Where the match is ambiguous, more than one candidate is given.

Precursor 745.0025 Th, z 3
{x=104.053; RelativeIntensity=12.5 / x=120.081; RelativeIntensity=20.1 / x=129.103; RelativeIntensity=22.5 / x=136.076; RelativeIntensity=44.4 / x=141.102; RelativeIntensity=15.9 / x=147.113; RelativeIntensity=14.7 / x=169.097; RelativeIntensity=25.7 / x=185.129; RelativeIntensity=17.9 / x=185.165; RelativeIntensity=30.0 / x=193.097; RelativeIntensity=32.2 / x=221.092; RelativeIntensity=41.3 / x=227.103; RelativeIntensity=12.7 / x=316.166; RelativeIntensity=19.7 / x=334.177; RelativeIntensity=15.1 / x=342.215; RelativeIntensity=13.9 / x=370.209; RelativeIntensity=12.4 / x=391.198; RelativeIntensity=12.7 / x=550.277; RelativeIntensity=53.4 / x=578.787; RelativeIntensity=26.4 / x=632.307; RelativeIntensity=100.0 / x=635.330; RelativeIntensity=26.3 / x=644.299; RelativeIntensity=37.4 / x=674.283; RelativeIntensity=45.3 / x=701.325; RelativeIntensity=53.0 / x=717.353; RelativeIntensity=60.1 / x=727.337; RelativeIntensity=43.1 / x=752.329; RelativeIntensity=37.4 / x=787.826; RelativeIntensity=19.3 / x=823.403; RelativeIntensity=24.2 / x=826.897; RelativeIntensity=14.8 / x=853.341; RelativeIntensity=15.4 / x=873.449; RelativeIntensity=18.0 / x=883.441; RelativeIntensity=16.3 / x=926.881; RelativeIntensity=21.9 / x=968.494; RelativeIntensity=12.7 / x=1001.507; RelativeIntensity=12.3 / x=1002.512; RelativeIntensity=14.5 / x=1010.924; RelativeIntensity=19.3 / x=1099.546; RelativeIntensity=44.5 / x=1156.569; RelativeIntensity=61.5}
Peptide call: VIPAFMC[Carbamidomethyl]QAGDFTNHN[Ammonia-loss]GTGGR, doubtful; alternatively VIPAFMC[Carbamidomethyl]QAGDFTN[Ammonia-loss]HNGTGGR, doubtful; alternatively VIPAFMC[Carbamidomethyl]Q[Ammonia-loss]AGDFTNHNGTGGR, doubtful
Localization is not certain.
Measured neutral mass: 2231.986 Da
Annotated peaks (first sequence):
{x=104.053; RelativeIntensity=12.5; annotation=Imm-M / x=120.081; RelativeIntensity=20.1; annotation=Imm-F / x=129.103; RelativeIntensity=22.5; annotation=unknown / x=136.076; RelativeIntensity=44.4; annotation=unknown / x=141.102; RelativeIntensity=15.9; annotation=unknown / x=147.113; RelativeIntensity=14.7; annotation=unknown / x=169.097; RelativeIntensity=25.7; annotation=unknown / x=185.129; RelativeIntensity=17.9; annotation=unknown / x=185.165; RelativeIntensity=30.0; annotation=a2 / x=193.097; RelativeIntensity=32.2; annotation=unknown / x=221.092; RelativeIntensity=41.3; annotation=unknown / x=227.103; RelativeIntensity=12.7; annotation=unknown / x=316.166; RelativeIntensity=19.7; annotation=unknown / x=334.177; RelativeIntensity=15.1; annotation=unknown / x=342.215; RelativeIntensity=13.9; annotation=unknown / x=370.209; RelativeIntensity=12.4; annotation=unknown / x=391.198; RelativeIntensity=12.7; annotation=unknown / x=550.277; RelativeIntensity=53.4; annotation=unknown / x=578.787; RelativeIntensity=26.4; annotation=unknown / x=632.307; RelativeIntensity=100.0; annotation=unknown / x=635.330; RelativeIntensity=26.3; annotation=unknown / x=644.299; RelativeIntensity=37.4; annotation=unknown / x=674.283; RelativeIntensity=45.3; annotation=y19³⁺ / x=701.325; RelativeIntensity=53.0; annotation=unknown / x=717.353; RelativeIntensity=60.1; annotation=unknown / x=727.337; RelativeIntensity=43.1; annotation=unknown / x=752.329; RelativeIntensity=37.4; annotation=unknown / x=787.826; RelativeIntensity=19.3; annotation=y15²⁺ / x=823.403; RelativeIntensity=24.2; annotation=unknown / x=826.897; RelativeIntensity=14.8; annotation=unknown / x=853.341; RelativeIntensity=15.4; annotation=y16²⁺ / x=873.449; RelativeIntensity=18.0; annotation=unknown / x=883.441; RelativeIntensity=16.3; annotation=unknown / x=926.881; RelativeIntensity=21.9; annotation=y17²⁺ / x=968.494; RelativeIntensity=12.7; annotation=unknown / x=1001.507; RelativeIntensity=12.3; annotation=unknown / x=1002.512; RelativeIntensity=14.5; annotation=unknown / x=1010.924; RelativeIntensity=19.3; annotation=y19²⁺ / x=1099.546; RelativeIntensity=44.5; annotation=unknown / x=1156.569; RelativeIntensity=61.5; annotation=unknown}

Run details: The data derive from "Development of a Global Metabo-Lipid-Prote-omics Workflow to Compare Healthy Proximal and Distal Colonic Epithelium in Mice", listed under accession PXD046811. The material is from Mus musculus. The sample: genotype: wild type; health: healthy. The digestion used trypsin. Acquired on Q Exactive HF-X with HCD.